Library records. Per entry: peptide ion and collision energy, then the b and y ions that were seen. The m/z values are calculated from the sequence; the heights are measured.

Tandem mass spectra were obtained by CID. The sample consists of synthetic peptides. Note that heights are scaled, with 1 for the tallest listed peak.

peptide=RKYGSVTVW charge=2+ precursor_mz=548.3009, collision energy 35
'891.505': 0.320 (b8)
'792.436': 0.200 (b7)
'691.389': 0.220 (b6)
'648.335': 0.020 (y6)
'592.320': 0.020 (b5)
'591.314': 0.010 (y5)
'505.288': 0.040 (b4)
'504.282': 0.010 (y4)
'448.267': 0.050 (b3)
'446.256': 1.000 (b8²⁺)
'405.213': 0.030 (y3)
'396.722': 0.110 (b7²⁺)
'346.198': 0.050 (b6²⁺)
'304.166': 0.120 (y2)
'285.203': 0.030 (b2)
'205.097': 0.170 (y1)

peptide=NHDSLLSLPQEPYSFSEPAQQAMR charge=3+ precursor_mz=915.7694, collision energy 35
'1944.897': 0.020 (b17)
'1511.695': 0.060 (y13)
'1494.722': 0.030 (b13)
'1286.095': 0.060 (b23²⁺)
'1251.579': 0.060 (y11)
'1247.600': 0.010 (y22²⁺)
'1234.606': 0.160 (b11)
'1220.574': 0.030 (b22²⁺)
'1185.056': 0.050 (b21²⁺)
'1164.547': 0.070 (y10)
'1121.027': 0.050 (b20²⁺)
'1105.564': 0.030 (b10)
'1090.028': 0.060 (y19²⁺)
'1056.997': 0.010 (b19²⁺)
'1033.486': 0.120 (y18²⁺)
'1017.478': 0.150 (y9)
'989.970': 0.150 (y17²⁺)
'977.505': 0.020 (b9)
'972.952': 0.180 (b17²⁺)
'933.428': 1.000 (y16²⁺)
'930.446': 0.090 (y8)
'908.431': 0.010 (b16²⁺)
'884.902': 0.060 (y15²⁺)
'880.452': 0.540 (b8)
'864.915': 0.060 (b15²⁺)
'820.872': 0.080 (y14²⁺)
'801.404': 0.630 (y7)
'791.381': 0.050 (b14²⁺)
'767.368': 0.070 (b7)
'756.351': 0.280 (y13²⁺)
'747.865': 0.050 (b13²⁺)
'707.825': 0.020 (y12²⁺)
'704.351': 0.030 (y6)
'680.336': 0.100 (b6)
'666.333': 0.030 (b12²⁺)
'633.314': 0.020 (y5)
'626.293': 0.020 (y11²⁺)
'617.807': 0.060 (b11²⁺)
'582.777': 0.010 (y10²⁺)
'567.252': 0.020 (b5)
'553.285': 0.020 (b10²⁺)
'505.255': 0.040 (y4)
'465.727': 0.020 (y8²⁺)
'454.168': 0.010 (b4)
'401.205': 0.050 (y7²⁺)
'377.197': 0.020 (y3)
'306.159': 0.010 (y2)

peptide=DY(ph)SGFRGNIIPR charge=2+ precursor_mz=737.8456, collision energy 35
'1300.572': 0.030 (b11)
'1203.519': 0.670 (b10)
'1090.435': 0.250 (b9)
'977.351': 0.060 (b8)
'863.308': 0.030 (b7)
'806.287': 0.140 (b6)
'680.332': 1.000 (y11²⁺)
'669.404': 0.220 (y6)
'650.186': 0.020 (b5)
'612.383': 0.040 (y5)
'602.263': 0.010 (b10²⁺)
'558.817': 0.150 (y10²⁺)
'545.721': 0.020 (b9²⁺)
'515.301': 0.120 (y9²⁺)
'503.117': 0.010 (b4)
'498.340': 0.060 (y4)
'489.179': 0.020 (b8²⁺)
'486.791': 0.090 (y8²⁺)
'446.096': 0.010 (b3)
'413.256': 0.050 (y7²⁺)
'385.256': 0.180 (y3)
'359.064': 0.030 (b2)
'272.172': 0.340 (y2)

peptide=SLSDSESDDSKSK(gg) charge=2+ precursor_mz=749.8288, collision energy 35
'1298.534': 0.160 (y11)
'1238.502': 0.220 (b12)
'1211.502': 0.110 (y10)
'1151.470': 0.220 (b11)
'1096.475': 0.220 (y9)
'1023.375': 0.080 (b10)
'1009.443': 0.180 (y8)
'936.343': 0.210 (b9)
'880.401': 0.950 (y7)
'821.316': 0.050 (b8)
'793.369': 0.450 (y6)
'706.289': 0.220 (b7)
'678.342': 0.240 (y5)
'649.771': 1.000 (y11²⁺)
'619.257': 0.090 (b6)
'606.255': 0.120 (y10²⁺)
'563.315': 0.470 (y4)
'548.741': 0.030 (y9²⁺)
'490.214': 0.160 (b5)
'476.283': 0.230 (y3)
'403.182': 0.090 (b4)
'348.188': 0.200 (y2)
'288.155': 0.050 (b3)
'261.156': 0.140 (y1)

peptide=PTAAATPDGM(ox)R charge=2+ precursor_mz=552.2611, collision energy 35
'929.403': 0.020 (b10)
'905.415': 0.110 (y9)
'834.377': 0.210 (y8)
'763.340': 0.430 (y7)
'725.346': 0.260 (b8)
'692.303': 0.560 (y6)
'610.320': 0.020 (b7)
'591.255': 1.000 (y5)
'513.267': 0.450 (b6)
'503.735': 0.170 (y10²⁺)
'494.203': 0.200 (y4)
'453.211': 0.090 (y9²⁺)
'417.692': 0.010 (y8²⁺)
'412.219': 0.240 (b5)
'382.174': 0.040 (y7²⁺)
'379.176': 0.200 (y3)
'346.655': 0.030 (y6²⁺)
'341.182': 0.190 (b4)
'322.154': 0.010 (y2)
'296.131': 0.030 (y5²⁺)
'270.145': 0.160 (b3)
'199.108': 0.080 (b2)
'175.119': 0.110 (y1)

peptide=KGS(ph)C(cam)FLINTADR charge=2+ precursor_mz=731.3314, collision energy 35
'1333.561': 0.100 (y11)
'1287.544': 0.260 (b11)
'1276.539': 0.120 (y10)
'1172.517': 0.070 (b10)
'1109.541': 0.650 (y9)
'1101.480': 0.030 (b9)
'1000.432': 0.070 (b8)
'949.510': 0.300 (y8)
'886.389': 0.360 (b7)
'802.442': 0.430 (y7)
'773.305': 0.230 (b6)
'689.358': 0.770 (y6)
'667.284': 0.180 (y11²⁺)
'660.221': 0.180 (b5)
'644.276': 0.030 (b11²⁺)
'638.773': 0.050 (y10²⁺)
'576.274': 1.000 (y5)
'555.274': 0.020 (y9²⁺)
'551.244': 0.010 (b9²⁺)
'513.153': 0.020 (b4)
'500.720': 0.010 (b8²⁺)
'475.259': 0.020 (y8²⁺)
'462.231': 0.240 (y4)
'443.698': 0.030 (b7²⁺)
'387.156': 0.010 (b6²⁺)
'361.183': 0.100 (y3)
'353.122': 0.040 (b3)
'290.146': 0.080 (y2)

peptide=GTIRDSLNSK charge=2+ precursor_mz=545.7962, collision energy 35
'944.480': 0.567 (b9)
'932.516': 0.027 (y8)
'857.448': 1.000 (b8)
'819.432': 0.108 (y7)
'743.405': 0.784 (b7)
'663.331': 0.216 (y6)
'630.321': 0.162 (b6)
'517.285': 0.135 (y9²⁺)
'472.743': 0.189 (b9²⁺)
'466.762': 0.135 (y8²⁺)
'461.272': 0.135 (y4)
'429.227': 0.081 (b8²⁺)
'428.262': 0.351 (b4)
'410.220': 0.081 (y7²⁺)
'348.188': 0.351 (y3)
'332.169': 0.054 (y6²⁺)
'315.664': 0.027 (b6²⁺)
'274.656': 0.054 (y5²⁺)
'234.145': 0.432 (y2)

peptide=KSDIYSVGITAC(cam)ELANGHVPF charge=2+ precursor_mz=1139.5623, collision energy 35
'1947.963': 0.020 (y18)
'1916.917': 0.020 (b18)
'1834.879': 0.010 (y17)
'1779.858': 0.020 (b17)
'1722.837': 0.020 (b16)
'1671.816': 0.050 (y16)
'1608.794': 0.040 (b15)
'1584.784': 0.030 (y15)
'1537.757': 0.040 (b14)
'1485.715': 0.110 (y14)
'1428.694': 0.020 (y13)
'1424.673': 0.020 (b13)
'1315.610': 0.100 (y12)
'1295.630': 0.020 (b12)
'1214.562': 0.030 (y11)
'1075.515': 0.050 (y20²⁺)
'1064.562': 0.040 (b10)
'1057.023': 0.210 (b20²⁺)
'1008.496': 1.000 (b19²⁺)
'983.495': 0.050 (y9)
'974.485': 0.180 (y18²⁺)
'963.515': 0.130 (b9)
'958.962': 0.430 (b18²⁺)
'917.943': 0.020 (y17²⁺)
'890.433': 0.020 (b17²⁺)
'861.922': 0.020 (b16²⁺)
'854.452': 0.030 (y8)
'850.430': 0.040 (b8)
'836.412': 0.020 (y16²⁺)
'804.901': 0.010 (b15²⁺)
'793.409': 0.110 (b7)
'741.368': 0.020 (y7)
'712.840': 0.010 (b13²⁺)
'694.341': 0.020 (b6)
'670.331': 0.020 (y6)
'607.785': 0.010 (y11²⁺)
'607.309': 0.030 (b5)
'444.245': 0.010 (b4)

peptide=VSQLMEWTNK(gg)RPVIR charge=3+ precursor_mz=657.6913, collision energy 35
'975.460': 0.030 (b8)
'936.499': 0.360 (y14²⁺)
'898.977': 0.020 (b14²⁺)
'892.983': 0.600 (y13²⁺)
'882.563': 0.020 (y6)
'874.413': 0.020 (b7)
'842.435': 0.040 (b13²⁺)
'828.954': 0.790 (y12²⁺)
'772.412': 1.000 (y11²⁺)
'744.375': 0.090 (b11²⁺)
'706.891': 0.880 (y10²⁺)
'688.333': 0.050 (b6)
'666.324': 0.010 (b10²⁺)
'642.370': 0.440 (y9²⁺)
'640.425': 0.270 (y5)
'559.291': 0.100 (b5)
'549.331': 0.280 (y8²⁺)
'498.807': 0.100 (y7²⁺)
'484.324': 0.070 (y4)
'441.785': 0.070 (y6²⁺)
'428.250': 0.100 (b4)
'387.271': 0.020 (y3)
'320.716': 0.020 (y5²⁺)
'315.166': 0.070 (b3)
'242.666': 0.030 (y4²⁺)
'187.108': 0.010 (b2)

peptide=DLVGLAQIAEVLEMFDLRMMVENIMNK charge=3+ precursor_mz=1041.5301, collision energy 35
'1447.736': 0.110 (y25²⁺)
'1398.202': 1.000 (y24²⁺)
'1378.700': 0.020 (y11)
'1369.691': 0.150 (y23²⁺)
'1351.747': 0.010 (b13)
'1313.149': 0.990 (y22²⁺)
'1277.630': 0.570 (y21²⁺)
'1222.704': 0.020 (b12)
'1213.601': 0.320 (y20²⁺)
'1157.059': 0.610 (y19²⁺)
'1138.578': 0.020 (b20²⁺)
'1121.541': 0.190 (y18²⁺)
'1109.515': 0.040 (y9)
'1057.019': 0.060 (y17²⁺)
'1010.552': 0.030 (b10)
'1007.485': 0.130 (y16²⁺)
'978.475': 0.010 (y8)
'950.943': 0.120 (y15²⁺)
'886.422': 0.060 (y14²⁺)
'881.509': 0.040 (b9)
'847.434': 0.010 (y7)
'820.901': 0.020 (y13²⁺)
'810.472': 0.100 (b8)
'748.366': 0.020 (y6)
'747.367': 0.030 (y12²⁺)
'697.388': 0.030 (b7)
'689.854': 0.030 (y11²⁺)
'633.312': 0.020 (y10²⁺)
'619.323': 0.020 (y5)
'569.329': 0.050 (b6)
'498.292': 0.070 (b5)
'385.208': 0.030 (b4)
'328.187': 0.020 (b3)

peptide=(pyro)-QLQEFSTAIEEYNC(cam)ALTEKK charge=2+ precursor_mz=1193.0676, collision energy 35
'1903.911': 0.030 (y16)
'1756.842': 0.220 (y15)
'1696.716': 0.030 (b14)
'1669.810': 0.180 (y14)
'1568.762': 0.370 (y13)
'1497.725': 0.590 (y12)
'1422.642': 0.030 (b12)
'1384.641': 1.000 (y11)
'1259.579': 0.020 (b11)
'1255.599': 0.460 (y10)
'1137.552': 0.010 (y19²⁺)
'1130.536': 0.030 (b10)
'1126.556': 0.450 (y9)
'1081.010': 0.010 (y18²⁺)
'1016.980': 0.100 (y17²⁺)
'1001.494': 0.120 (b9)
'963.493': 0.300 (y8)
'952.459': 0.250 (y16²⁺)
'888.410': 0.070 (b8)
'878.925': 0.070 (y15²⁺)
'849.450': 0.120 (y7)
'835.409': 0.090 (y14²⁺)
'817.373': 0.030 (b7)
'784.885': 0.020 (y13²⁺)
'749.366': 0.020 (y12²⁺)
'716.325': 0.160 (b6)
'692.824': 0.010 (y11²⁺)
'689.419': 0.090 (y6)
'629.293': 0.610 (b5)
'628.303': 0.020 (y10²⁺)
'618.382': 0.070 (y5)
'505.298': 0.120 (y4)
'482.225': 0.610 (b4)
'404.250': 0.020 (y3)
'353.182': 0.160 (b3)

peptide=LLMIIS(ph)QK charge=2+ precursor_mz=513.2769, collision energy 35
'912.462': 0.020 (y7)
'879.441': 0.010 (b7)
'799.378': 1.000 (y6)
'668.338': 0.250 (y5)
'584.384': 0.210 (b5)
'555.254': 0.220 (y4)
'471.300': 0.240 (b4)
'456.735': 0.160 (y7²⁺)
'442.170': 0.380 (y3)
'400.193': 0.100 (y6²⁺)
'358.216': 0.140 (b3)
'275.171': 0.020 (y2)
'227.175': 0.410 (b2)

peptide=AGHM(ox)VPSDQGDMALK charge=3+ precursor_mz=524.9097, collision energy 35
'964.440': 0.068 (y9)
'877.408': 0.153 (y8)
'811.340': 0.119 (b8)
'762.381': 0.305 (y7)
'751.342': 0.017 (y14²⁺)
'722.832': 0.119 (y13²⁺)
'713.808': 0.339 (b14²⁺)
'696.313': 0.186 (b7)
'657.266': 0.220 (b13²⁺)
'654.302': 0.068 (y12²⁺)
'634.323': 1.000 (y6)
'621.748': 0.102 (b12²⁺)
'609.281': 0.051 (b6)
'580.784': 0.068 (y11²⁺)
'577.301': 0.153 (y5)
'556.227': 0.034 (b11²⁺)
'531.250': 0.119 (y10²⁺)
'512.229': 0.763 (b5)
'498.714': 0.169 (b10²⁺)
'482.724': 0.068 (y9²⁺)
'470.203': 0.729 (b9²⁺)
'462.274': 0.237 (y4)
'439.208': 0.203 (y8²⁺)
'413.160': 0.068 (b4)
'406.174': 0.508 (b8²⁺)
'381.694': 0.186 (y7²⁺)
'348.660': 0.153 (b7²⁺)
'331.234': 0.068 (y3)
'317.665': 0.051 (y6²⁺)
'305.144': 0.119 (b6²⁺)
'266.125': 0.017 (b3)
'260.197': 0.068 (y2)
'166.121': 0.017 (y3²⁺)